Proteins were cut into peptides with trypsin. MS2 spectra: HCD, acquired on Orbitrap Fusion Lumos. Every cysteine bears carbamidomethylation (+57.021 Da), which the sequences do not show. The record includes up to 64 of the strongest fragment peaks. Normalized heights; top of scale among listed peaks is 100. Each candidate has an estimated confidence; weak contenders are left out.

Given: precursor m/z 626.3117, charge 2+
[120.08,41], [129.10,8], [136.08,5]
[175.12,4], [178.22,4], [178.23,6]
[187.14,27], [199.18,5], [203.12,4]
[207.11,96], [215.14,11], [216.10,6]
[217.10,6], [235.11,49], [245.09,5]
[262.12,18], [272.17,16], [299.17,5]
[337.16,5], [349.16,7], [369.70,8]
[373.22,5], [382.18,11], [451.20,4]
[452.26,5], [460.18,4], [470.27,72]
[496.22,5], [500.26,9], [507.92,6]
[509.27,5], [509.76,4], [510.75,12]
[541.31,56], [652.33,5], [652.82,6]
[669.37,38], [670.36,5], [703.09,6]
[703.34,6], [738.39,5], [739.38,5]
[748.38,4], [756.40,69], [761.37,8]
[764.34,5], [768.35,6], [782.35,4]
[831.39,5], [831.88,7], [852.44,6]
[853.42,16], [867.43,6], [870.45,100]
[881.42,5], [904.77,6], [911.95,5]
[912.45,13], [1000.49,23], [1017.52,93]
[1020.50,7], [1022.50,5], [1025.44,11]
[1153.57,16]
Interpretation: SFFNSQAPTPR
Confidence in the match: near certain
Mods: none | Explained intensity: 75% | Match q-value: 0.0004 | Precursor neutral mass: 1250.609 Da | Termini: one end was not made by the enzyme
Marked peaks:
[120.08,41] imm(F), [129.10,8] ?, [136.08,5] ?
[175.12,4] y1, [178.22,4] ?, [178.23,6] ?
[187.14,27] ?, [199.18,5] ?, [203.12,4] ?
[207.11,96] a2, [215.14,11] ?, [216.10,6] internal-SQ
[217.10,6] b2-H2O, [235.11,49] b2, [245.09,5] ?
[262.12,18] internal-FN, [272.17,16] y2, [299.17,5] ?
[337.16,5] ?, [349.16,7] ?, [369.70,8] y7-H2O++
[373.22,5] y3, [382.18,11] b3, [451.20,4] ?
[452.26,5] y4-H2O, [460.18,4] ?, [470.27,72] y4
[496.22,5] b4, [500.26,9] y9-H2O++, [507.92,6] ?
[509.27,5] y9++, [509.76,4] ?, [510.75,12] ?
[541.31,56] y5, [652.33,5] ?, [652.82,6] ?
[669.37,38] y6, [670.36,5] ?, [703.09,6] ?
[703.34,6] ?, [738.39,5] y7-H2O, [739.38,5] y7-NH3
[748.38,4] ?, [756.40,69] y7, [761.37,8] ?
[764.34,5] b7-H2O, [768.35,6] ?, [782.35,4] b7
[831.39,5] ?, [831.88,7] ?, [852.44,6] ?
[853.42,16] y8-NH3, [867.43,6] ?, [870.45,100] y8
[881.42,5] ?, [904.77,6] ?, [911.95,5] ?
[912.45,13] ?, [1000.49,23] y9-NH3, [1017.52,93] y9
[1020.50,7] ?, [1022.50,5] ?, [1025.44,11] ?
[1153.57,16] ?